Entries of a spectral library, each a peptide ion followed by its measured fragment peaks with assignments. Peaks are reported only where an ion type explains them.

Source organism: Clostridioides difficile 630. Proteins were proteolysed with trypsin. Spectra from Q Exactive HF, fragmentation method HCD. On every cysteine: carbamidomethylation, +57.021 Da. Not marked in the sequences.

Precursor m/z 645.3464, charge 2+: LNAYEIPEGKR
136.076	388	immonium Y
158.093	39	y1-NH3
175.119	151	y1
186.088	36	int. NA
211.108	120	b2-NH3
228.135	563	b2
293.115	50	int. YE
299.172	294	b3
349.151	50	int. NAY
360.236	130	y3
364.151	47	int. AYE
478.193	47	int. NAYE
531.777	40	y9++
569.305	44	y5-NH3
586.332	999	y5
591.278	41	b5
699.417	380	y6
810.453	43	y7-H2O
828.457	524	y7
991.521	457	y8
1062.557	411	y9
Confidence: confident, 99%